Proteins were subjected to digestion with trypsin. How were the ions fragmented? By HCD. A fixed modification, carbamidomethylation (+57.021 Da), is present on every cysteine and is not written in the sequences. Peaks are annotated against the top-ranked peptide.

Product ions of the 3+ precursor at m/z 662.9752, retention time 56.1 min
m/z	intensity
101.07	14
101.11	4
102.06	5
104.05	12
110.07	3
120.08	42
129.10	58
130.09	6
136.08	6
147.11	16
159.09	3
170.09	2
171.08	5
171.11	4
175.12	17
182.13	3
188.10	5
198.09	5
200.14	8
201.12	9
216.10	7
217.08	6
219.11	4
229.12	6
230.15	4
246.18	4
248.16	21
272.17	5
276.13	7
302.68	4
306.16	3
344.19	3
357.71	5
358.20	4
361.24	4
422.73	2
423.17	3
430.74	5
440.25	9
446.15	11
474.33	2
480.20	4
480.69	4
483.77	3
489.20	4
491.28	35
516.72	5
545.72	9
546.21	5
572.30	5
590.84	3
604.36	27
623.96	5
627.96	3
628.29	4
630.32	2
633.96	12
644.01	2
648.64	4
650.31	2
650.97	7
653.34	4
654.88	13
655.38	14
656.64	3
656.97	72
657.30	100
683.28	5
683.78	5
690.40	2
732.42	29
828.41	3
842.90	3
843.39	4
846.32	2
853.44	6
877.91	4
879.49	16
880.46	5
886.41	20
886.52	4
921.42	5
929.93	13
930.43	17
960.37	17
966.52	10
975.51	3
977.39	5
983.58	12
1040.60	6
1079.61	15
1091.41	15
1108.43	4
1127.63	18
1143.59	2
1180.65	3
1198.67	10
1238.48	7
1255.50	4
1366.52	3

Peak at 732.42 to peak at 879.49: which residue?
The spacing of 147.07 matches phenylalanine (F), whose residue mass is 147.07.

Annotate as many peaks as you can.
m/z 101.07: a1
m/z 101.11: immonium K
m/z 104.05: immonium M
m/z 120.08: immonium F
m/z 171.11: internal-IG
m/z 175.12: y1
m/z 188.10: a2
m/z 198.09: b2-H2O
m/z 216.10: b2
m/z 276.13: internal-FQ
m/z 302.68: y5^2
m/z 306.16: y2
m/z 358.20: y6-NH3^2
m/z 423.17: b8-H2O^2
m/z 440.25: y7^2
m/z 480.20: b9-H2O^2
m/z 480.69: b9-NH3^2
m/z 489.20: b9^2
m/z 491.28: y4
m/z 545.72: b10-H2O^2
m/z 546.21: b10-NH3^2
m/z 604.36: y5
m/z 656.97: prec-H2O^3
m/z 657.30: prec-NH3^3
m/z 683.28: b12-H2O^2
m/z 683.78: b12-NH3^2
m/z 732.42: y6
m/z 842.90: y14^2
m/z 846.32: b8-NH3
m/z 877.91: y15-NH3^2
m/z 879.49: y7
m/z 886.41: y15^2
m/z 921.42: y16-NH3^2
m/z 929.93: y16^2
m/z 930.43: y16^2 13C
m/z 960.37: b9-NH3
m/z 977.39: b9
m/z 1091.41: b10-NH3
m/z 1108.43: b10
m/z 1238.48: b11-NH3
m/z 1255.50: b11
m/z 1366.52: b12-NH3

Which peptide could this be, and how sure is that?
  QSSSSRDDNMFQIGKMR | 99%

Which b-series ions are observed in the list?
b2, b9, b10 and b11.